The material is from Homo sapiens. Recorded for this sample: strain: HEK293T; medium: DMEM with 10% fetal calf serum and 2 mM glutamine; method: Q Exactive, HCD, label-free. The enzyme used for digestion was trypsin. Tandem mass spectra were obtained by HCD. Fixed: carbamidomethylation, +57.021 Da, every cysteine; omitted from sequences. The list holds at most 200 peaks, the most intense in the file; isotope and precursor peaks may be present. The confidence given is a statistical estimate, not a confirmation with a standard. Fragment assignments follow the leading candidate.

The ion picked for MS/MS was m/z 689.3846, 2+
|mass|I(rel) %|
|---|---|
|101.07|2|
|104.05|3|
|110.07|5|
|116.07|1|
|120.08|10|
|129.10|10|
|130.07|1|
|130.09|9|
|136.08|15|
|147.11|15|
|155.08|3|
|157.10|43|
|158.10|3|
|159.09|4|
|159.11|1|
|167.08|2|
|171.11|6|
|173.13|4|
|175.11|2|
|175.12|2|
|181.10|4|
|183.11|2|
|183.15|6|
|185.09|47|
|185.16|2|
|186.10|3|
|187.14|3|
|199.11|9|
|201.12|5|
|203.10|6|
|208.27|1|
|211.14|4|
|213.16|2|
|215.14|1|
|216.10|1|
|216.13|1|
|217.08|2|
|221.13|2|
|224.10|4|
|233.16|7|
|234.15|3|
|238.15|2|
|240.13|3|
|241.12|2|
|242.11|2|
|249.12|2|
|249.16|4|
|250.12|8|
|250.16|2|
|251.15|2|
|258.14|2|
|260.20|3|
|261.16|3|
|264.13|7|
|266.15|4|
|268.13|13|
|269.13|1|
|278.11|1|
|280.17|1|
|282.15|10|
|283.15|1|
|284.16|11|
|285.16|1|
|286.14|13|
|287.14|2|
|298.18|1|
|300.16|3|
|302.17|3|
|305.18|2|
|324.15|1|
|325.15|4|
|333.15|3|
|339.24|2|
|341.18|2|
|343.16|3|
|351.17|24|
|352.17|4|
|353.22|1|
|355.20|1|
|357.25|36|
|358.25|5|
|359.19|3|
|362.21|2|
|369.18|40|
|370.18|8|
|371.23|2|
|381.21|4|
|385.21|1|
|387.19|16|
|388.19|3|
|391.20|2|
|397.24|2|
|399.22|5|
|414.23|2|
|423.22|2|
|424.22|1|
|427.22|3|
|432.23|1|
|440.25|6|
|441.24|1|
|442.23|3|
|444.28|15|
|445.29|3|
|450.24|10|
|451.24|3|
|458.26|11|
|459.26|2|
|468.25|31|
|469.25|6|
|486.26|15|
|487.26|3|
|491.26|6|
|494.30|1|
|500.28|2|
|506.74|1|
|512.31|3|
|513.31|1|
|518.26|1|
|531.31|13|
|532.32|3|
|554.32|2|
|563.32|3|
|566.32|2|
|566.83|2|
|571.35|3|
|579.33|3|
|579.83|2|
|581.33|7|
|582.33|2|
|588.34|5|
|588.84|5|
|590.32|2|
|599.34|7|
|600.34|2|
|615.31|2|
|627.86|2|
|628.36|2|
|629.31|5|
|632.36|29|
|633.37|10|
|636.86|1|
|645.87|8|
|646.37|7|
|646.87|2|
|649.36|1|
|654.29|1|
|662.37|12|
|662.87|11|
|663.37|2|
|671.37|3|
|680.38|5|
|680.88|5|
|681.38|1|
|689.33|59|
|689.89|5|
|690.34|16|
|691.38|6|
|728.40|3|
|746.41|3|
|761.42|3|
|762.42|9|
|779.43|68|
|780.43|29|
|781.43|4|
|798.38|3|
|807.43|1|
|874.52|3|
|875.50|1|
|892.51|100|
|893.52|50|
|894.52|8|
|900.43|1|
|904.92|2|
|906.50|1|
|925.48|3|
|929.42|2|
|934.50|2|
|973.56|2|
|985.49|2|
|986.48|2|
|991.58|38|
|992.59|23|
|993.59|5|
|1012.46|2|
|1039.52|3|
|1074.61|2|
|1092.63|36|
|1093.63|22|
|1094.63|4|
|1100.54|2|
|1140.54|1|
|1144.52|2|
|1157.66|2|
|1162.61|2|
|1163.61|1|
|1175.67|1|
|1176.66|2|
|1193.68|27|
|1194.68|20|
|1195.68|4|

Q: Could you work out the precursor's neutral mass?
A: Mass (neutral) 1376.755 Da, computed as (m/z − 1.00728) × 2.

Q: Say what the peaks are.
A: 120.08 imm. F; 129.10 y1-H2O; 130.09 y1-NH3; 147.11 y1; 157.10 a2; 158.10 a2 iso1; 167.08 b2-H2O; 171.11 internal-PT-CO; 173.13 internal-TV-CO; 175.11 internal-TT-CO; 181.10 internal-PT-H2O; 183.11 internal-TV-H2O; 183.15 internal-PI-CO; 185.09 b2; 185.16 internal-VL-CO; 186.10 b2 iso1; 199.11 internal-PT; 201.12 internal-TV; 203.10 internal-TT; 211.14 internal-PI; 213.16 internal-VL; 221.13 internal-FT-CO; 233.16 internal-LF-CO; 249.12 internal-FT; 258.14 a3; 260.20 y2; 261.16 internal-LF; 268.13 b3-H2O; 269.13 b3-H2O iso1; 280.17 internal-SPI-H2O; 282.15 internal-PTT-H2O; 283.15 internal-PTT-H2O iso1; 284.16 internal-TTV-H2O; 285.16 internal-TTV-H2O iso1; 286.14 b3; 287.14 b3 iso1; 298.18 internal-SPI; 300.16 internal-PTT; 302.17 internal-TTV; 339.24 y3-H2O; 357.25 y3; 358.25 y3 iso1; 359.19 a4; 362.21 internal-LFT; 369.18 b4-H2O; 370.18 b4-H2O iso1; 381.21 y7-H2O++; 385.21 internal-SSPI; 387.19 b4; 388.19 b4 iso1; 399.22 internal-PTTV; 444.28 y4; 445.29 y4 iso1; 458.26 a5; 459.26 a5 iso1; 468.25 b5-H2O; 469.25 b5-H2O iso1; 486.26 b5; 487.26 b5 iso1; 512.31 internal-PTTVL; 513.31 internal-PTTVL iso1; 531.31 y5; 532.32 y5 iso1; 571.35 a6; 581.33 b6-H2O; 582.33 b6-H2O iso1; 588.34 y11-H2O++; 588.84 y11-H2O++ iso1; 599.34 b6; 600.34 b6 iso1; 632.36 y6; 633.37 y6 iso1; 636.86 y12-H2O++; 645.87 y12++; 646.37 y12++ iso1; 646.87 y12++ iso2; 680.38 parent-H2O++; 680.88 parent-H2O++ iso1; 681.38 parent-H2O++ iso2; 728.40 b7-H2O; 746.41 b7; 761.42 y7-H2O; 779.43 y7; 780.43 y7 iso1; 781.43 y7 iso2; 892.51 y8; 893.52 y8 iso1; 894.52 y8 iso2; 973.56 y9-H2O; 991.58 y9; 992.59 y9 iso1; 993.59 y9 iso2; 1074.61 y10-H2O; 1092.63 y10; 1093.63 y10 iso1; 1175.67 y11-H2O; 1176.66 y11-H2O iso1; 1193.68 y11; 1194.68 y11 iso1; 1195.68 y11 iso2

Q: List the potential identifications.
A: SPTTVLFTSSPIK
Certainty: 99%

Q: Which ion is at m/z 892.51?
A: The signal at m/z 892.51 is annotated y8: the last 8 residues (LFTSSPIK), charge 1+.

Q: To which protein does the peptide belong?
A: DNA-binding protein RFX7 (RFX7, Q2KHR2), residues 446 to 458.

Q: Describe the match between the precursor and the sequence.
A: We calculate m/z 689.3848, so the error is -0.4 ppm.

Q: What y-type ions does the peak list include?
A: y1, y2, y3, y4, y5, y6, y7, y8, y9, y10, y11 and y12.